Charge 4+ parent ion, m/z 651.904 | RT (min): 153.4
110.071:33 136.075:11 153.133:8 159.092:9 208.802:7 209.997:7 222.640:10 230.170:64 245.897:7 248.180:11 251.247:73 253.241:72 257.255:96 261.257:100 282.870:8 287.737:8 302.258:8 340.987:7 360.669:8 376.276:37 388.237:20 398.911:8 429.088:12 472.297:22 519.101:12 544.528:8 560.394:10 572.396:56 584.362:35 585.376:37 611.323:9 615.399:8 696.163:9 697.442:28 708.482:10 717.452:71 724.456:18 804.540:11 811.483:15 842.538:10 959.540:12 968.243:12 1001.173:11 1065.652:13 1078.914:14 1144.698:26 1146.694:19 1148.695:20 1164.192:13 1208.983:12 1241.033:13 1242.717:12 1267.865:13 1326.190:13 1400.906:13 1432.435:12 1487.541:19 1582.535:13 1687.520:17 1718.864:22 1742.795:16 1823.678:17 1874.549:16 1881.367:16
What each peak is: 230.17 tag ion; 376.28 y1; 388.24 b2; 572.40 y3; 584.36 b4; 585.38 y12³⁺; 697.44 b5; 1065.65 b17²⁺; 1144.70 y18²⁺
Candidates, best first:
- [TMT6plex]-SAPVLPGGLK[TMT6plex]EPSVELPVK[TMT6plex], 90%
Mods: a TMT 6/10/11-plex tag on the N-terminus, a TMT 6/10/11-plex tag on K10 and a TMT 6/10/11-plex tag on K19
Elemental formula: C112[13C]12H209N24[15N]3O32
Matched intensity: 23%
Backbone bonds with an ion: 8 of 18
Protein match: Calponin-homology (CH) domain-containing protein (MGAL_10B049291, A0A8B6DES3)
Position in protein: 2290-2308

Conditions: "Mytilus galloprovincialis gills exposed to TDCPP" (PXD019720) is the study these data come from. The specimen is from Mytilus galloprovincialis. The sample: run type: fraction series; material: gills; mixed conditions: control, solvent control (acetone) and TDCPP 10 µg/L at 7 and 28 days; extract: high pH reversed-phase peptide fraction; fraction: fraction 6. For digestion, trypsin was used. Acquisition instrument: LTQ Orbitrap Elite.